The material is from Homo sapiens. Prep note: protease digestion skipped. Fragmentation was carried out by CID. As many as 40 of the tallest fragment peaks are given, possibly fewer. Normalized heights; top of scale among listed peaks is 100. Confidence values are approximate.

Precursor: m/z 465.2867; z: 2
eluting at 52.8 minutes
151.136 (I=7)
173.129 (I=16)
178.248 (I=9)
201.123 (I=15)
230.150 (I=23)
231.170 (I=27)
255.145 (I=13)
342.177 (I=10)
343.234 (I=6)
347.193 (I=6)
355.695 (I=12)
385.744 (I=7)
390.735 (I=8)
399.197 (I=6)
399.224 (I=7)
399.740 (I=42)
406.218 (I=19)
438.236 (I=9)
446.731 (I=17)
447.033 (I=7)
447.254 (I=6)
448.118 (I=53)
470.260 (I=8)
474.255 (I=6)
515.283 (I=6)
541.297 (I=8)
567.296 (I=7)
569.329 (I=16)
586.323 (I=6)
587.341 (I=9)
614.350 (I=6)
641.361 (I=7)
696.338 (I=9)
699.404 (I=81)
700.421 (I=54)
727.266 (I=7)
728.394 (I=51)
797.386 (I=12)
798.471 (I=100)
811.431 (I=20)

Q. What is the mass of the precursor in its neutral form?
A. Mass (neutral) 928.559 Da, computed as (m/z − 1.00728) × 2.

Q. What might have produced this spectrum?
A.
#1 TKIGDAIVL	99%

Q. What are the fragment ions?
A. 798.471 [b8], 699.404 [b7], 700.421 [y7], 399.740 [b8^2], 231.170 [y2], 230.150 [b2], 569.329 [y6-18], 587.341 [y6], 390.735 [b8-18^2], 399.224 [int(DAIV)], 515.283 [b5], 586.323 [b6], 343.234 [b3]